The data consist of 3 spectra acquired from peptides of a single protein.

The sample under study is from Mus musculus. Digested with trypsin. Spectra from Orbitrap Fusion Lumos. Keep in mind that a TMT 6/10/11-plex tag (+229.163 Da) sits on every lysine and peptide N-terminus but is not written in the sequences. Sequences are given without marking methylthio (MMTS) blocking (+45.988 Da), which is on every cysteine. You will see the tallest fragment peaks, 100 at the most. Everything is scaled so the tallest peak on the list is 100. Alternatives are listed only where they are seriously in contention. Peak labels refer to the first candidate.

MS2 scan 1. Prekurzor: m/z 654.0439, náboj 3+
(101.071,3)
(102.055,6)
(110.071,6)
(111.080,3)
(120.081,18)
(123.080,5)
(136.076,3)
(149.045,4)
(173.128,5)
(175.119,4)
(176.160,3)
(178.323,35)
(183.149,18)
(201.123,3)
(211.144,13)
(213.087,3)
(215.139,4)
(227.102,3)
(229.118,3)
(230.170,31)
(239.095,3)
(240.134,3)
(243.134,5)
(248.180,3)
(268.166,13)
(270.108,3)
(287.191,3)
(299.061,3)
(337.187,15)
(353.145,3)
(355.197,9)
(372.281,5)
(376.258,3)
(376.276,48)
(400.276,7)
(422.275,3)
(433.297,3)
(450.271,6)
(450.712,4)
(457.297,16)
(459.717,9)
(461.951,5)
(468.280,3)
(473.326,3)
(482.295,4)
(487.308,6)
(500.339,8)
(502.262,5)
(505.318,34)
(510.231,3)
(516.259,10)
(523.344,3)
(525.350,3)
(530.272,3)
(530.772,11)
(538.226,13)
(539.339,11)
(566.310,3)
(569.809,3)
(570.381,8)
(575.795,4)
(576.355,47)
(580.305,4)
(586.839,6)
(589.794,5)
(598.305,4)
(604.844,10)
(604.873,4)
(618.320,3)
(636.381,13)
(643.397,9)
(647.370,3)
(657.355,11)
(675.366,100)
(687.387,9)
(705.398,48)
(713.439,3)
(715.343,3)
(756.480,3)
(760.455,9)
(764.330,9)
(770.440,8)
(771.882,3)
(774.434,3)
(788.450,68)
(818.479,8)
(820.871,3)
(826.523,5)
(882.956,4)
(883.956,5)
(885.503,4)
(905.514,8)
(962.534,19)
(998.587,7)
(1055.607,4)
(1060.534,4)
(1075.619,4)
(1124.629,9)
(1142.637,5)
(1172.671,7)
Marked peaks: y1 +K (376.276); y2 +E (505.318); y3 +A (576.355); y4 +E (705.398); y5 +L (818.479); y6 +S (905.514); y7 +G (962.534); y8 +L (1075.619); y9 +P (1172.671); y9 2+ (586.839); b1 +G (287.191); b2 +I (400.276); b3 +G (457.297); b4 +W[+31.9898] (675.366); b5 +L (788.450); b6 +P (885.503); b7 +L (998.587); b8 +G (1055.607); b9 +S (1142.637); y2-H2O (487.308); y4-H2O (687.387); b4-H2O (657.355); b5-H2O (770.440); b9-H2O (1124.629); a2 (372.281); a4 (647.370); a5 (760.455); SL-CO internal (173.128); LP-CO internal (183.149); SL internal (201.123); LP internal (211.144); LE-CO internal (215.139); LE internal (243.134); PLG internal (268.166); PLGS internal (355.197); PLGSL internal (468.280); IGW[+31.9898]L internal (502.262); immonium E (102.055); intact tag (230.170)
Putative peptide: GIGW[+31.9898]LPLGSLEAEK 90%

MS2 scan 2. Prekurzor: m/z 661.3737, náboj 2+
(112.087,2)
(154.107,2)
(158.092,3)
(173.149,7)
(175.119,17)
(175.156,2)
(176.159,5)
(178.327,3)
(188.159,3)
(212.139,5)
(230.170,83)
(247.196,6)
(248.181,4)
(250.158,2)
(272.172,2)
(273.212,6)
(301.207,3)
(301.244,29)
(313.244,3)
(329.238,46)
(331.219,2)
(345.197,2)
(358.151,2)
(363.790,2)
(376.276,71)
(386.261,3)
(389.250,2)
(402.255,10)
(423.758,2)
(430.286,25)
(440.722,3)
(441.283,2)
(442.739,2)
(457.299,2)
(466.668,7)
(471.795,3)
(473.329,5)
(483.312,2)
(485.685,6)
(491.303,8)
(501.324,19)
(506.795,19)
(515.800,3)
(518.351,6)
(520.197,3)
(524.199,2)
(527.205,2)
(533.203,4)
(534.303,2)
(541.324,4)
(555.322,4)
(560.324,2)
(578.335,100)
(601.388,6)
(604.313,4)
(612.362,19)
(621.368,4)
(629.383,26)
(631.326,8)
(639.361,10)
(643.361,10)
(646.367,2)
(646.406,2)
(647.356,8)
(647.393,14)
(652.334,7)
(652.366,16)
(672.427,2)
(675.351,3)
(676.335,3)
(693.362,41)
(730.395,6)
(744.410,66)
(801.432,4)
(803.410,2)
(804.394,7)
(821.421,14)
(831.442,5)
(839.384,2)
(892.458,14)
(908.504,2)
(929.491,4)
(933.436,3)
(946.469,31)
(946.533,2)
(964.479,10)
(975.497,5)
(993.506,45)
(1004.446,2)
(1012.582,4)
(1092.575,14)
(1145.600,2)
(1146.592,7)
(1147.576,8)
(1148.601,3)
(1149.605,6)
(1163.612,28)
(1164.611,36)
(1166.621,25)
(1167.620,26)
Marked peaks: y1 +K (376.276); y2 +D (491.303); y3 +S (578.335); y4 +N[+0.9840] (693.362); y5 +Q (821.421); y6 +A (892.458); y7 +T (993.506); b1 +V (329.238); b2 +T (430.286); b3 +A (501.324); b4 +Q (629.383); b5 +N[+0.9840] (744.410); b6 +S (831.442); b7 +D (946.469); y3-H2O (560.324); y4-H2O (675.351); y4-NH3 (676.335); y5-H2O (803.410); y5-NH3 (804.394); y7-H2O (975.497); b3-H2O (483.312); b4-NH3 (612.362); a1 (301.244); a3 (473.329); a4 (601.388); p-H2O 2+ (652.366); intact tag (230.170)
Putative peptide: VTAQN[+0.9840]SDK 99%

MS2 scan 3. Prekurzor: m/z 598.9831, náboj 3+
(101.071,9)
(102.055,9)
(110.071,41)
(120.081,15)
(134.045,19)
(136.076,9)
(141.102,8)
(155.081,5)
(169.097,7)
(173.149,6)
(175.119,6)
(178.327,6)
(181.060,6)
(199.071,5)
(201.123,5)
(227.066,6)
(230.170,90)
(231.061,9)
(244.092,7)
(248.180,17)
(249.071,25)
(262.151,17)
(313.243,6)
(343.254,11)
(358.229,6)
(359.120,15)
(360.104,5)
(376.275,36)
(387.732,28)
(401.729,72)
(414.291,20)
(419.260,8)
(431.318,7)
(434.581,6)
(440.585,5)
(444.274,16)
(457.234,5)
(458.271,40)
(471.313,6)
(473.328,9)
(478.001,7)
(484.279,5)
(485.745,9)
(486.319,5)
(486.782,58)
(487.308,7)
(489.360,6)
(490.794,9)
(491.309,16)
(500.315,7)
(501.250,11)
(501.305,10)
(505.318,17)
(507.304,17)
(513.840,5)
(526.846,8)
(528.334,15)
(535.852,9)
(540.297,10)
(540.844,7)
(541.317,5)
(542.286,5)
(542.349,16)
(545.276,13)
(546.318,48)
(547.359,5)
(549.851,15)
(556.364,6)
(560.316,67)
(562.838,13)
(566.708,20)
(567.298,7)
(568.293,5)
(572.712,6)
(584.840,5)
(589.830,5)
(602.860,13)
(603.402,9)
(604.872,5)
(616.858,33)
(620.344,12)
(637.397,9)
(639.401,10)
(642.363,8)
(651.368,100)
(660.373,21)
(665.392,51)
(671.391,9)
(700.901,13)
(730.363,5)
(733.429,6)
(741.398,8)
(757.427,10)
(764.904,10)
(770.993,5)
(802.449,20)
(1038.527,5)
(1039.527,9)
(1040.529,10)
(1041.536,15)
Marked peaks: y1 +D (134.045); y2 +D (249.071); b1 +Q (358.229); b2 +L (471.313); b3 +G (528.334); b4 +H (665.392); b5 +H (802.449); b5 2+ (401.729); b6 2+ +I (458.271); b7 2+ +G (486.782); b8 2+ +F (560.316); b9 2+ +L (616.858); b10 2+ +S (660.373); y2-H2O (231.061); y3-H2O (359.120); y3-NH3 (360.104); b10-H2O 2+ (651.368); b11-H2O 2+ (700.901); a4 (637.397); LS internal (201.123); QD internal (244.092); immonium Q (101.071); immonium H (110.071); immonium F (120.081); intact tag (230.170)
Putative peptide: QLGHHIGFLSVQDD 99%

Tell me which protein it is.
Nebulin (Neb, A0A571BF58).